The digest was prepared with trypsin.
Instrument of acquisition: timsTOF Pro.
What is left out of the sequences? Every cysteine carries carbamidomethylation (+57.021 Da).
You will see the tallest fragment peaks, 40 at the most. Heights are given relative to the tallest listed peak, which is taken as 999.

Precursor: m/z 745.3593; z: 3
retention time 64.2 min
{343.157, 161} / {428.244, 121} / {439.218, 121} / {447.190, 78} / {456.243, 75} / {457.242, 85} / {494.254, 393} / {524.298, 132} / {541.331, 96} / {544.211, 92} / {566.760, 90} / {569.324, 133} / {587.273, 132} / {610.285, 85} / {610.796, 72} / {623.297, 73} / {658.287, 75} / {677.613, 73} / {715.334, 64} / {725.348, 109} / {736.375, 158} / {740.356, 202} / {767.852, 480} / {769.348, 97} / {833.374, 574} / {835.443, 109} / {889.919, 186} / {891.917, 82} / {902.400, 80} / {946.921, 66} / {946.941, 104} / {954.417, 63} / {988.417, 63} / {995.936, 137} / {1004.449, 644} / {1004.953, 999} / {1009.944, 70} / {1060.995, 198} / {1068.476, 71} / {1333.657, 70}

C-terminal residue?
That is lysine (K).

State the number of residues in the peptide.
19 residues long.

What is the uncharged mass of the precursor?
From (m/z − 1.00728) × 3 we get 2233.056 Da.

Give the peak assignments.
494.254 = y4, 623.297 = y5, 736.375 = y6, 835.443 = y7, 566.760 = y9^2, 610.285 = y10^2, 767.852 = y13^2, 833.374 = y14^2, 889.919 = y15^2, 946.941 = y16^2, 1004.449 = y17^2, 1060.995 = y18^2, 456.243 = b4, 569.324 = b5, 715.334 = y12-H2O^2, 995.936 = y17-NH3^2, 439.218 = b4-NH3, 428.244 = a4, 541.331 = a5, 343.157 = int LDN, 1004.953 = y17^2 iso1

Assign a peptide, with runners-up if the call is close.
ILDNLMSDLSCHVIEPSYK
Certainty: almost certain

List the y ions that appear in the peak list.
y4, y5, y6, y7, y9, y10, y13, y14, y15, y16, y17 and y18.